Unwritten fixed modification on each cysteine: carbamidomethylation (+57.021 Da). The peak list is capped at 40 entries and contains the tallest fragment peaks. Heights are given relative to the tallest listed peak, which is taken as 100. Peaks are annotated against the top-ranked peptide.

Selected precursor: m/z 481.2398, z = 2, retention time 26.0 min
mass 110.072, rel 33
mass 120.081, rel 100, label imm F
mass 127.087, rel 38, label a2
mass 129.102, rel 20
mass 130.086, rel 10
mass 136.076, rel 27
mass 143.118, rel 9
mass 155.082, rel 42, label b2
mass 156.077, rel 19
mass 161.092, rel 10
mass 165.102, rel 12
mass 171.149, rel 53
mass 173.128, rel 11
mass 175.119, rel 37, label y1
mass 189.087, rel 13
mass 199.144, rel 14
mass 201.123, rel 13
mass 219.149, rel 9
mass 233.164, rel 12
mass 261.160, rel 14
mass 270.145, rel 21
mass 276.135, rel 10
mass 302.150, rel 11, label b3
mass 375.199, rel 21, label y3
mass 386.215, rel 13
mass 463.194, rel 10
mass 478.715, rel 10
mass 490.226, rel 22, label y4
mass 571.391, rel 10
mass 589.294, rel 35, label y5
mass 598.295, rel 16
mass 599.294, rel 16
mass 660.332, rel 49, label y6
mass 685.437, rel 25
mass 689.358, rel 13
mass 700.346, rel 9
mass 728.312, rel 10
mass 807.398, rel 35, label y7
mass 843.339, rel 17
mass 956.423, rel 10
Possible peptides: {"GPFAVDAER": "secure"}
Mods: none
Calculated mass: 960.4665 Da
Matched intensity: 45%
Bond coverage: 6 of 8
Protein match: Conserved hypothetical alanine rich protein (Rv2681, I6XF17)
Protein positions: 52-60
Organism: Mycobacterium tuberculosis
Observed mass: 960.465 Da
Residues the ladder does not order: G1-P2, A7-E8

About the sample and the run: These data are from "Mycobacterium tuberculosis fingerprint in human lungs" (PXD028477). Organisms in this study: Homo sapiens and Mycobacterium tuberculosis H37Rv. Recorded for this sample: material: exhaled breath condensate; extract: total protein, trypsin digest. Proteolytic enzyme: trypsin. Spectra were acquired on Q Exactive HF-X.